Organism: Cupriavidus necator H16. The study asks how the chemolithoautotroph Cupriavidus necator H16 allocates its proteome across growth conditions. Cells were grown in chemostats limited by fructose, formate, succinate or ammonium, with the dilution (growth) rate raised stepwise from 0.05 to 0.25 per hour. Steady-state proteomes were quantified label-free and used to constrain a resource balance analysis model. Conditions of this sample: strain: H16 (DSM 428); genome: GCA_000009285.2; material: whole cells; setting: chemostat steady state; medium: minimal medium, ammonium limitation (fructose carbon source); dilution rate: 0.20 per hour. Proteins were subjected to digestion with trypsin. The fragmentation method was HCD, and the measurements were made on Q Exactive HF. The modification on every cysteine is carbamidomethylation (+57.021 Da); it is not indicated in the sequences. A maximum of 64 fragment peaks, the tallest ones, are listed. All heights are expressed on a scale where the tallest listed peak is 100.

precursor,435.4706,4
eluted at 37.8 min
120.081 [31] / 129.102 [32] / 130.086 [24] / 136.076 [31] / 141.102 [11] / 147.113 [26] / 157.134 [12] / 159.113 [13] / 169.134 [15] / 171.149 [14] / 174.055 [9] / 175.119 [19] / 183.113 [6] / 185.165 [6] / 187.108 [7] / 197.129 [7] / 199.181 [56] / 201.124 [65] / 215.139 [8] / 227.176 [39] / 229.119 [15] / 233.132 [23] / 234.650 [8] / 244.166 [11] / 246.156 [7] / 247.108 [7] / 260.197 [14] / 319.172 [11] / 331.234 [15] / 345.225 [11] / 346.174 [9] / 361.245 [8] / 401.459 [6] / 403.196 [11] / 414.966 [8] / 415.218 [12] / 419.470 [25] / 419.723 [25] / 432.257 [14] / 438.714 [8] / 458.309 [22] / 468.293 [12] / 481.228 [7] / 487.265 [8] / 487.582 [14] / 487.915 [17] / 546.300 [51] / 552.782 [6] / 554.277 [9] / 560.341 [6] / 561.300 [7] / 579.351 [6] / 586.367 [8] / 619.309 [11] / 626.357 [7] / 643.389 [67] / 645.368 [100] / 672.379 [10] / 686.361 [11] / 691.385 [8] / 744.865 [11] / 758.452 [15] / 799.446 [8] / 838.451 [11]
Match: M(ox)IELDHNALW(diox)HALK
Match confidence: 40%
Assigned peaks:
120.081 [31] ? / 129.102 [32] y(1)-H2O / 130.086 [24] y(1)-NH3 / 136.076 [31] ? / 141.102 [11] ? / 147.113 [26] y(1) / 157.134 [12] ? / 159.113 [13] ? / 169.134 [15] ? / 171.149 [14] ? / 174.055 [9] ? / 175.119 [19] ? / 183.113 [6] ? / 185.165 [6] ? / 187.108 [7] ? / 197.129 [7] b(2)-CH4SO / 199.181 [56] ? / 201.124 [65] ? / 215.139 [8] ? / 227.176 [39] ? / 229.119 [15] ? / 233.132 [23] a(2) / 234.650 [8] y(4)++ / 244.166 [11] ? / 246.156 [7] ? / 247.108 [7] ? / 260.197 [14] y(2) / 319.172 [11] ? / 331.234 [15] y(3) / 345.225 [11] ? / 346.174 [9] ? / 361.245 [8] ? / 401.459 [6] ? / 403.196 [11] ? / 414.966 [8] ? / 415.218 [12] ? / 419.470 [25] precursor-CH4SO++++ / 419.723 [25] precursor-CH4SO++++ M+1 / 432.257 [14] ? / 438.714 [8] ? / 458.309 [22] ? / 468.293 [12] y(4) / 481.228 [7] ? / 487.265 [8] ? / 487.582 [14] ? / 487.915 [17] ? / 546.300 [51] ? / 552.782 [6] y(9)-NH3++ / 554.277 [9] ? / 560.341 [6] ? / 561.300 [7] y(9)++ / 579.351 [6] ? / 586.367 [8] ? / 619.309 [11] ? / 626.357 [7] ? / 643.389 [67] ? / 645.368 [100] ? / 672.379 [10] ? / 686.361 [11] y(5) / 691.385 [8] ? / 744.865 [11] ? / 758.452 [15] ? / 799.446 [8] y(6) / 838.451 [11] ?